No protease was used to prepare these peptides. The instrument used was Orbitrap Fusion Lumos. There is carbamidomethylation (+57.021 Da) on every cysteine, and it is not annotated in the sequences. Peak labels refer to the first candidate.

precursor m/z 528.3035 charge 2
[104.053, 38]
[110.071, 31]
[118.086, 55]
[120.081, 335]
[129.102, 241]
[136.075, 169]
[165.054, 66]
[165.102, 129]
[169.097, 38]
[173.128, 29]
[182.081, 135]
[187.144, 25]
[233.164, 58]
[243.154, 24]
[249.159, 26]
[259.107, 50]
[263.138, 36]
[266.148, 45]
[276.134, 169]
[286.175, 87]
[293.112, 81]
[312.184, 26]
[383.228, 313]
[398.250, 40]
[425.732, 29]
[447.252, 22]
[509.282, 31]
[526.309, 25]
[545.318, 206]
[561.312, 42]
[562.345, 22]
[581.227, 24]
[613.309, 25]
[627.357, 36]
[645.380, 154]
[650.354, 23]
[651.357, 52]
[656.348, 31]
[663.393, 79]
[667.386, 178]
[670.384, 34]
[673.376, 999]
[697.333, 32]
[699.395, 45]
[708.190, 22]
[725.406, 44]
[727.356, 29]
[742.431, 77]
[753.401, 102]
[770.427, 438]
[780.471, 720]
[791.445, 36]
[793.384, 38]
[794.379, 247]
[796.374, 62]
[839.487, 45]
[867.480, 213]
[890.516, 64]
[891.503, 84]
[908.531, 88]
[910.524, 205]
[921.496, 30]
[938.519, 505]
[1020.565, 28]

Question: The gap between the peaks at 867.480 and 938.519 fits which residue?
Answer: Here the gap is 71.039, a match for alanine (A) with its residue mass of 71.037.

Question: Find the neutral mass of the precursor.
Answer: That works out to 1054.592 Da: (m/z − 1.00728) × 2.

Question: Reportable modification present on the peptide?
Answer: No, none.

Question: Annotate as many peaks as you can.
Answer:
118.086 → y1+
286.175 → y3+
383.228 → y4+
667.386 → y6+
780.471 → y7+
908.531 → y8+
276.134 → b2+
545.318 → b4+
673.376 → b5+
770.427 → b6+
867.480 → b7+
938.519 → b8+
650.354 → y6-NH3+
891.503 → y8-NH3+
259.107 → b2-NH3+
656.348 → b5-NH3+
753.401 → b6-NH3+
425.732 → b7-NH3++
921.496 → b8-NH3+
645.380 → a5+
742.431 → a6+
839.487 → a7+
910.524 → a8+
169.097 → int. PA
266.148 → int. PPA
398.250 → int. QLR
526.309 → int. QLRQ
120.081 → F immonium

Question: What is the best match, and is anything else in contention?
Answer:
  FQLRQPPAV: secure

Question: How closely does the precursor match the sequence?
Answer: The theoretical m/z is 528.3035, which gives an error of +0.1 ppm.